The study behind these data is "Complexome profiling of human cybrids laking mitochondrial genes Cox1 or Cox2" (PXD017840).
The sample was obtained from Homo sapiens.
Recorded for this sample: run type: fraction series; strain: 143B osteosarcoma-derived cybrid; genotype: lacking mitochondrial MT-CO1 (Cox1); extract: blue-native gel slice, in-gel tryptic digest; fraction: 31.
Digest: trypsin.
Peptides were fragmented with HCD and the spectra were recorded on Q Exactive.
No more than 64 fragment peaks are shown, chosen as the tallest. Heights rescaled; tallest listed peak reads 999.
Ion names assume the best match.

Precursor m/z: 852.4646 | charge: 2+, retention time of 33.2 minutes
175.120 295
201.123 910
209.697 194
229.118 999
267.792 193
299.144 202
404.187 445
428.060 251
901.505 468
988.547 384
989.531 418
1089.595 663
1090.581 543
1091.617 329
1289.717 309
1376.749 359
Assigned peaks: 175.120: y1+ +R; 404.187: y3+ +GD[+57.0215]; 901.505: y8+; 988.547: y9+ +S; 1089.595: y10+ +T; 1289.717: y12+ +SL; 1376.749: y13+ +S; 229.118: b2+ +DL; 201.123: a2+
Ranking:
#1 DLVSSLTSGLLTIGD[+57.0215]R (confidence 0.70)
Precursor neutral mass: 1702.915 Da